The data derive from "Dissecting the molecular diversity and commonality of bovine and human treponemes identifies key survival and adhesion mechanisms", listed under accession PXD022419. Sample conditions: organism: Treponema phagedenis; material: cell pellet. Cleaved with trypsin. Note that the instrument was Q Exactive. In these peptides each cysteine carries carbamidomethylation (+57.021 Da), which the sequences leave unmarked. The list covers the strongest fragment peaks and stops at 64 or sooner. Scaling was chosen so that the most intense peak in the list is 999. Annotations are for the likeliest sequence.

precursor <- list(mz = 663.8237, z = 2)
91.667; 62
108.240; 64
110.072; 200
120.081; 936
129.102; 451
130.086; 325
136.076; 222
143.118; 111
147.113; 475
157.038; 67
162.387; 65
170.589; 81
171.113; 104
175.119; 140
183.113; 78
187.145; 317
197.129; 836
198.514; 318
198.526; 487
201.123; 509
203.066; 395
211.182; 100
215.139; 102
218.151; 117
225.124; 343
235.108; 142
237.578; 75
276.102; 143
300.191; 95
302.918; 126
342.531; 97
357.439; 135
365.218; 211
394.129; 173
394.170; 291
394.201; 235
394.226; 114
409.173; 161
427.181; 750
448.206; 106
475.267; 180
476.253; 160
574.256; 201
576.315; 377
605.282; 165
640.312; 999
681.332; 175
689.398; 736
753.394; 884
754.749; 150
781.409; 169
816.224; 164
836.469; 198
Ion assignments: 147.113 -> y(1)+, 218.151 -> y(2)+, 365.218 -> y(3)+, 640.312 -> y(5)+, 753.394 -> y(6)+, 225.124 -> b(2)+, 427.181 -> b(4)+, 574.256 -> b(5)+, 129.102 -> y(1)-H2O+, 130.086 -> y(1)-NH3+, 201.123 -> y(2)-NH3+, 475.267 -> y(4)-H2O+, 476.253 -> y(4)-NH3+, 576.315 -> y(5)-CH4SO+, 689.398 -> y(6)-CH4SO+, 836.469 -> y(7)-CH4SO+, 409.173 -> b(4)-H2O+, 197.129 -> a(2)+, 203.066 -> internal SD, 276.102 -> internal M(ox)Q, 120.081 -> immonium F
Likeliest peptide: (pyro)-QISDFLM(ox)QFAK
P(correct): 99%
PTMs: cyclisation to pyroglutamate on the N-terminus and oxidation on M7 | Formula: C61H91N13O18S | Precursor mass error: +0.2 ppm | Neutral mass: 1325.633 Da | Order not fixed by the main ion series: Q1-I2, S3-D4, M7-Q8